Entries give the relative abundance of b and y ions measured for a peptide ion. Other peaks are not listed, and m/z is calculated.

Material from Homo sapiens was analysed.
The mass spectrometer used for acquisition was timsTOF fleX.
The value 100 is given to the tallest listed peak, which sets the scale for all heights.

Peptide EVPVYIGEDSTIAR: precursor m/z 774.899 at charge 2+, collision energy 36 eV
```
m/z=758.408, rel=68, ann=b7
m/z=791.389, rel=17, ann=y7
m/z=848.411, rel=68, ann=y8
m/z=887.451, rel=100, ann=b8
m/z=961.495, rel=72, ann=y9
m/z=1124.558, rel=27, ann=y10
```

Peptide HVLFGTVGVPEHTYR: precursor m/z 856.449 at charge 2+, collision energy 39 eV
```
m/z=802.384, rel=30, ann=y6
m/z=910.515, rel=100, ann=b9
m/z=958.474, rel=31, ann=y8
m/z=1057.542, rel=82, ann=y9
m/z=1215.612, rel=64, ann=y11
```

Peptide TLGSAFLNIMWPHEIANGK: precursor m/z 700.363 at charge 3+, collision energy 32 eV
```
m/z=705.353, rel=19, ann=y12 2+
m/z=865.453, rel=38, ann=y8
m/z=914.464, rel=100, ann=y16 2+
m/z=942.975, rel=94, ann=y17 2+
m/z=1048.550, rel=49, ann=b10
m/z=1051.532, rel=49, ann=y9
m/z=1182.572, rel=47, ann=y10
```

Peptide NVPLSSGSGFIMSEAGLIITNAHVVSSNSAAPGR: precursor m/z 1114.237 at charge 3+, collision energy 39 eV
```
m/z=932.505, rel=100, ann=y19 2+
m/z=946.463, rel=60, ann=b10
m/z=1044.543, rel=75, ann=y11
m/z=1059.547, rel=15, ann=b11
m/z=1141.582, rel=30, ann=y23 2+
```

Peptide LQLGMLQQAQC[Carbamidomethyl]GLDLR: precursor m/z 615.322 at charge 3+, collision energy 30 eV
```
m/z=784.439, rel=19, ann=b7
m/z=861.425, rel=56, ann=y7
m/z=912.497, rel=76, ann=b8
m/z=932.462, rel=93, ann=y8
m/z=983.534, rel=64, ann=b9
m/z=1060.520, rel=100, ann=y9
m/z=1188.579, rel=49, ann=y10
```

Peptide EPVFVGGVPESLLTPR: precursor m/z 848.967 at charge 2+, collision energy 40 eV
```
m/z=629.329, rel=68, ann=b6
m/z=686.351, rel=100, ann=b7
m/z=785.419, rel=70, ann=b8
m/z=912.515, rel=66, ann=y8
m/z=1011.515, rel=18, ann=b10
m/z=1011.583, rel=37, ann=y9
m/z=1068.605, rel=70, ann=y10
m/z=1098.547, rel=36, ann=b11
m/z=1125.626, rel=70, ann=y11
m/z=1211.631, rel=17, ann=b12
m/z=1224.695, rel=14, ann=y12
```

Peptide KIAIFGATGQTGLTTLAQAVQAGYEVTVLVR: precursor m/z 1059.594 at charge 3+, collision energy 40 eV
```
m/z=802.444, rel=24, ann=y15 2+
m/z=909.510, rel=56, ann=y17 2+
m/z=922.517, rel=57, ann=b19 2+
m/z=972.052, rel=33, ann=b20 2+
m/z=978.562, rel=75, ann=y8
m/z=1035.583, rel=27, ann=y9
m/z=1036.081, rel=100, ann=b21 2+
m/z=1106.620, rel=13, ann=y10
m/z=1234.679, rel=31, ann=y11
```